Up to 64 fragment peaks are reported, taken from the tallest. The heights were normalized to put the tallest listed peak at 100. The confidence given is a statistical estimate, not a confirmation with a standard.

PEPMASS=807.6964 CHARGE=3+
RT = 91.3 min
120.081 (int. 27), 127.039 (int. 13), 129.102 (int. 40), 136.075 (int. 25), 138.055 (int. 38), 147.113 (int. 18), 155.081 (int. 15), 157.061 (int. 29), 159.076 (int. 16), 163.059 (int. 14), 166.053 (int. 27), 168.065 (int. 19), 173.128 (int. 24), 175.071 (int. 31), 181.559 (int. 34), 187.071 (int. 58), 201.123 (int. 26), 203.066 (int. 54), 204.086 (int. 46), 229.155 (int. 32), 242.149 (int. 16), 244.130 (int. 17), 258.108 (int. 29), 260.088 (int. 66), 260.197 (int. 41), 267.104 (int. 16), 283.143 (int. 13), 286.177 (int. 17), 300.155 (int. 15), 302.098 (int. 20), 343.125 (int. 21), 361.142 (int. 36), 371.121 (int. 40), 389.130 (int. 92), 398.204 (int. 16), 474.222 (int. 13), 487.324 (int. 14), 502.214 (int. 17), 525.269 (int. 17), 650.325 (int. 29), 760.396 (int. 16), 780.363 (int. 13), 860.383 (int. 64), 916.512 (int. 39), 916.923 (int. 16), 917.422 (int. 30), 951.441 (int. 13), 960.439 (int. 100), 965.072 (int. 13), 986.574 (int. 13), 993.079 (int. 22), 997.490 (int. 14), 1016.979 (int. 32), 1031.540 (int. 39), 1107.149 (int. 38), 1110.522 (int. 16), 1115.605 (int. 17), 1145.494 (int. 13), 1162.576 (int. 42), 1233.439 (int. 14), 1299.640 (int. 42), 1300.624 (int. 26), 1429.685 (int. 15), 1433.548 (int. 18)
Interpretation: SDGEISIC(cam)MEHMDGGSLDQVLK (prob. 99%)
Chemical formula: C98H161N27O38S3 | Calculated mass: 2420.0658 Da | Intensity explained: 57% | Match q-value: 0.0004 | Measured neutral mass: 2420.067 Da
Peak labels: 129.102 = y1-H2O; 147.113 = y1; 159.076 = int(GE-CO); 173.128 = int(IS-CO); 175.071 = a2; 187.071 = int(GE); 201.123 = int(IS); 203.066 = b2; 260.088 = b3; 260.197 = y2; 300.155 = int(GEI); 302.098 = int(DGE); 371.121 = b4-H2O; 389.130 = b4; 474.222 = a5; 487.324 = y4; 502.214 = b5; 650.325 = y12²⁺; 780.363 = y14²⁺; 860.383 = y15²⁺; 916.512 = y9; 916.923 = y16²⁺; 917.422 = y16²⁺ M+1; 960.439 = y17²⁺; 1016.979 = y18²⁺; 1031.540 = y10; 1162.576 = y11; 1299.640 = y12

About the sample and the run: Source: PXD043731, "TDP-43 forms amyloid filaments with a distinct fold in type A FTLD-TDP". organism=Homo sapiens. The protein sample was treated with chymotrypsin for digestion. Fragment spectra were generated by HCD and measured on Orbitrap Eclipse.